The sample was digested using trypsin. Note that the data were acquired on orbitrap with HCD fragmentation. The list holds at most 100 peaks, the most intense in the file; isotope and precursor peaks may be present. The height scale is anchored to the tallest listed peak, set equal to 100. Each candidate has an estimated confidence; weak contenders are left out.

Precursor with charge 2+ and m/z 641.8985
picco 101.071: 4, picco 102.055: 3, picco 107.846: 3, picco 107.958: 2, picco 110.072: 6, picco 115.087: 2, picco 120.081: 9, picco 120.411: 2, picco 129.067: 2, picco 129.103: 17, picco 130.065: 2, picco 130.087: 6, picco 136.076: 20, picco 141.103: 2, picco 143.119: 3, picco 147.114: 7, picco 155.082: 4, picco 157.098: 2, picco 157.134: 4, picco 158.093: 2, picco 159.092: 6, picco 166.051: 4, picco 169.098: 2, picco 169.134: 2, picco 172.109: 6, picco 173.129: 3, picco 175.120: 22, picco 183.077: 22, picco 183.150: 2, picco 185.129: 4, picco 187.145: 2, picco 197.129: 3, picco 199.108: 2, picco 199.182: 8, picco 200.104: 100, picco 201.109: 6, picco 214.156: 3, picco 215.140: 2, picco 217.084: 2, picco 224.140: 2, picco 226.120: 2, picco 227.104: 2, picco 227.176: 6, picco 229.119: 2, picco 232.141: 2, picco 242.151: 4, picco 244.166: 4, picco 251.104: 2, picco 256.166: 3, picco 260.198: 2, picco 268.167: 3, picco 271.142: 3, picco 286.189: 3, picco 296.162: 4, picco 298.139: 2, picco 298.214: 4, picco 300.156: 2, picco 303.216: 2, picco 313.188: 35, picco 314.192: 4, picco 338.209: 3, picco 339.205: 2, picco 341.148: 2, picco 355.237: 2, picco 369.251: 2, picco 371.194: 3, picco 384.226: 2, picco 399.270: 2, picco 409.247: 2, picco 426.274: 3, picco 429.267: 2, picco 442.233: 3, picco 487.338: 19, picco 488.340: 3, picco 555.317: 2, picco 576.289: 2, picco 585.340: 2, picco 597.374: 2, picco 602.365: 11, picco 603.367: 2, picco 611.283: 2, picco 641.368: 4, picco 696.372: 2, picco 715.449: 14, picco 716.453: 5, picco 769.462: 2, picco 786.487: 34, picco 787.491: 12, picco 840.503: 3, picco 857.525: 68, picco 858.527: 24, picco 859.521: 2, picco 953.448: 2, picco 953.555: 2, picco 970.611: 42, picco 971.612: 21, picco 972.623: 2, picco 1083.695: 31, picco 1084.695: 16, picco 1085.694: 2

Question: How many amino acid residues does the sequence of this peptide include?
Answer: Residue count: 12.

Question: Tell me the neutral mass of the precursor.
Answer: The calculation (m/z − 1.00728) × 2 returns 1281.782 Da.

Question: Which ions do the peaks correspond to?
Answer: y1 (175.120); y2 (303.216); y4 (487.338); y5 (602.365); y6 (715.449); y7 (786.487); y8 (857.525); y8++ (429.267); y9 (970.611); y10 (1083.695); b2 (200.104); b3 (313.188); b4 (426.274); y1-NH3 (158.093); y2-NH3 (286.189); y3-NH3 (399.270); y5-NH3 (585.340); y7-NH3 (769.462); y8-NH3 (840.503); y11-H2O++ (597.374); b2-NH3 (183.077); b3-NH3 (296.162); b4-NH3 (409.247); a2 (172.109); internal-LA-CO (157.134); internal-LA (185.129); internal-LL-CO (199.182); internal-QL-CO (214.156); internal-LL (227.176); internal-ID (229.119); internal-QL (242.151); internal-LAA (256.166); internal-LLA (298.214); internal-AID (300.156); internal-QLL (355.237); internal-LLAA (369.251); internal-AAID (371.194); imm(Q) (101.071); b2 13C (201.109); b3 13C (314.192); y4 13C (488.340); y5 13C (603.367); y6 13C (716.453); y7 13C (787.491); y8 13C (858.527); y9 13C (971.612); y9 13C2 (972.623); y10 13C (1084.695); y10 13C2 (1085.694)

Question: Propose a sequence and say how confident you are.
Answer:
1. AQLLAAIDALKR | 0.99

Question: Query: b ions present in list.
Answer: b2, b3 and b4.